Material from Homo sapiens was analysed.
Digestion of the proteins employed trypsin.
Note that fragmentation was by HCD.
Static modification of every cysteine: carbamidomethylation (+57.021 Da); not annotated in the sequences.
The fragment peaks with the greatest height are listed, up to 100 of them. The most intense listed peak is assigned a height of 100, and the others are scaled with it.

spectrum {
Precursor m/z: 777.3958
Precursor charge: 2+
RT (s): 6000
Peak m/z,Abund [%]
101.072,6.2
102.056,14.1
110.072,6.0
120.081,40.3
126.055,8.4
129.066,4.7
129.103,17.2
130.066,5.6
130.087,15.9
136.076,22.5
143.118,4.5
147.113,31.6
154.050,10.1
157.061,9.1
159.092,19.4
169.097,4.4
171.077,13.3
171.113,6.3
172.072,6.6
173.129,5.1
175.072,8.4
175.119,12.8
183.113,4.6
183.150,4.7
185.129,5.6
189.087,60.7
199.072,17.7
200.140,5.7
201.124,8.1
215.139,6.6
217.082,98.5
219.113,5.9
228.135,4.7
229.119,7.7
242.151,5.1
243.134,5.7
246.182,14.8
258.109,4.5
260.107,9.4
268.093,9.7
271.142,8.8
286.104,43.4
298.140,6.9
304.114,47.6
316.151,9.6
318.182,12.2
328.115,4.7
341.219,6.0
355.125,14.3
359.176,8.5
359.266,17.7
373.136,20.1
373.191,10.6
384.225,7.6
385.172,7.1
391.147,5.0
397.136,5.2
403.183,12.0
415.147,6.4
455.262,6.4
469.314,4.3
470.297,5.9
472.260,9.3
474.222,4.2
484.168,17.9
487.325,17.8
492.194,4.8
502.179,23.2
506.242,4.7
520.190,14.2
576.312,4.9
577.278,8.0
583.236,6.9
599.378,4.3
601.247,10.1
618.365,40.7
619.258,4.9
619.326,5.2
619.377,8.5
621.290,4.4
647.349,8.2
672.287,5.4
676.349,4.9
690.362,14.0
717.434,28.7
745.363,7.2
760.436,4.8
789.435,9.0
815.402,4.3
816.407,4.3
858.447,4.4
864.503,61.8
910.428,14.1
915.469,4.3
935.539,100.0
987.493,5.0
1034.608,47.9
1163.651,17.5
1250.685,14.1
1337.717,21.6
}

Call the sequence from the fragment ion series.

The neutral mass is 1552.777 Da for the 2+ precursor at m/z 777.3958.

The y ions, taken from the C-terminus, build up from water plus a proton (19.018):
y1 147.113: +128.095 = K
y2 246.182: +99.069 = V
y3 359.266: +113.084 = L/I
y4 487.325: +128.059 = Q
y5 618.365: +131.040 = M
y6 717.434: +99.069 = V
y7 864.503: +147.069 = F
y8 935.539: +71.036 = A
y9 1034.608: +99.069 = V
y10 1163.651: +129.043 = E
y11 1250.685: +87.034 = S
y12 1337.717: +87.032 = S
MH+ minus the last y ion: 216.07 = a gap (could be D + T, or E + S, in either order)

Starting from a proton (1.007), the b series reads from the N-terminus:
b2 217.082: +216.075 = a gap (could be D + T, or E + S, in either order)
b3 304.114: +87.032 = S
b4 391.147: +87.033 = S
b5 520.190: +129.043 = E
b6 619.258: +99.068 = V

Combined: [216.075]SSEVAFVMQLVK. These steps give only the mass of each gap. L stands for leucine or isoleucine, which have the same mass.

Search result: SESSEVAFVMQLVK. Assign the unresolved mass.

SE accounts for the 216.075 gap (calc. 216.075).
Peptide mass: 1552.781 Da (calculated).

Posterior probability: 99%
Fragment ions: 101.072 -> imm Q; 102.056 -> imm E; 120.081 -> imm F; 129.103 -> y1-H2O; 130.087 -> y1-NH3; 143.118 -> internal VA-CO; 147.113 -> y1; 157.061 -> internal SS-H2O; 171.113 -> internal VA; 175.072 -> internal SS; 189.087 -> a2; 199.072 -> b2-H2O; 201.124 -> internal EV-CO; 217.082 -> b2; 219.113 -> internal AF; 229.119 -> internal EV; 242.151 -> internal QL; 246.182 -> y2; 260.107 -> internal MQ; 286.104 -> b3-H2O; 298.140 -> internal SEV-H2O; 304.114 -> b3; 316.151 -> internal SEV; 318.182 -> internal VAF; 341.219 -> internal QLV; 359.176 -> internal VMQ; 359.266 -> y3; 373.136 -> b4-H2O; 373.191 -> internal MQL; 391.147 -> b4; 403.183 -> internal SSEV; 469.314 -> y4-H2O; 470.297 -> y4-NH3; 472.260 -> internal VMQL; 487.325 -> y4; 492.194 -> a5; 502.179 -> b5-H2O; 506.242 -> internal FVMQ; 520.190 -> b5; 601.247 -> b6-H2O; 618.365 -> y5; 619.258 -> b6; 672.287 -> b7-H2O; 717.434 -> y6; 864.503 -> y7; 935.539 -> y8; 1034.608 -> y9; 1163.651 -> y10; 1250.685 -> y11; 1337.717 -> y12